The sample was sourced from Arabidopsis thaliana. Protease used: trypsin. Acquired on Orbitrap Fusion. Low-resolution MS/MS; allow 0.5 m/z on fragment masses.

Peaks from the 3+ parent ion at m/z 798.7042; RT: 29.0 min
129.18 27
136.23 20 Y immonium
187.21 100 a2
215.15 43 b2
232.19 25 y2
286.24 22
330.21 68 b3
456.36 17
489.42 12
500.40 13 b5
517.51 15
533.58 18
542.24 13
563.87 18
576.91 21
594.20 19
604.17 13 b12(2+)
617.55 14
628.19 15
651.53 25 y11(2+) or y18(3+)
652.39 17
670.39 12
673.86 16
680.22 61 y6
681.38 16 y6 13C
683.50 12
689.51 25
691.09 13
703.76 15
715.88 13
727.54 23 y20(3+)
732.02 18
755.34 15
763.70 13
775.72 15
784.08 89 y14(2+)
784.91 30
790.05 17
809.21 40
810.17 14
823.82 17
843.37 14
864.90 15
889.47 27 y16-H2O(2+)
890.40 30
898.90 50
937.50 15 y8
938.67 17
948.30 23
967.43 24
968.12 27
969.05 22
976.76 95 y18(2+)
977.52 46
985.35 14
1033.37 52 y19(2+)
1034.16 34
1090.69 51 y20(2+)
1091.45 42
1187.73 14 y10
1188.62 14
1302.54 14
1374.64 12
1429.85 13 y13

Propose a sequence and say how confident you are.
DVDIGVNDHGANSYKEGEVYGR
Confidence in the match: firm

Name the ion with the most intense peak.
m/z 187.21 is assigned as a2, that is, the first 2 residues (DV), charge 1+, minus CO.

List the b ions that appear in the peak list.
b2, b3, b5 and b12.

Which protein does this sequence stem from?
Berberine bridge enzyme-like 19 (At4g20830, Q9SVG4), residues 483 to 504; it is shared, with other genes numbering 3.

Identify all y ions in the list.
y2, y6, y8, y10, y13, y14, y18, y19 and y20.